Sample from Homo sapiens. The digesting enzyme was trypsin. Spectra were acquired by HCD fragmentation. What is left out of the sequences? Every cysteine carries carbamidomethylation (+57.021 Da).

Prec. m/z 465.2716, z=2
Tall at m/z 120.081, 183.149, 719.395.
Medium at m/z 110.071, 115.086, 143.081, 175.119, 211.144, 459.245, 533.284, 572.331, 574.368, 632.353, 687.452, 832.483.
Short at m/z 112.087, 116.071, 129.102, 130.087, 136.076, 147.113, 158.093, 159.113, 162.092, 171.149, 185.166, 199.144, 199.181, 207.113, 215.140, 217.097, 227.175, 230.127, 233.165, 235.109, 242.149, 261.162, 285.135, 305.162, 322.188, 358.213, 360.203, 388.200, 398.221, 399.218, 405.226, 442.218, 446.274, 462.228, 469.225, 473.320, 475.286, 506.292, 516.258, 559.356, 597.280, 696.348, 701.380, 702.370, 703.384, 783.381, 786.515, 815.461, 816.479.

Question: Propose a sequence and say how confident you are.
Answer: PLFIHFR
Conf.: firm

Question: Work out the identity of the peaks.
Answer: 175.119 (y1), 322.188 (y2), 459.245 (y3), 572.331 (y4), 719.395 (y5), 360.203 (y5(2+)), 832.483 (y6), 211.144 (b2), 358.213 (b3), 158.093 (y1-NH3), 305.162 (y2-NH3), 442.218 (y3-NH3), 702.370 (y5-NH3), 815.461 (y6-NH3), 183.149 (a2), 233.165 (internal LF-CO), 261.162 (internal LF), 285.135 (internal HF), 398.221 (internal FIH), 110.071 (immonium H), 112.087 (immonium R-NH3), 120.081 (immonium F)

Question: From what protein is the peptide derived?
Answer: Aminopeptidase N (ANPEP, P15144), residues 728 to 734.

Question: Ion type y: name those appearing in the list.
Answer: y1, y2, y3, y4, y5 and y6.

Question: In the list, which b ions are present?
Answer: b2 and b3.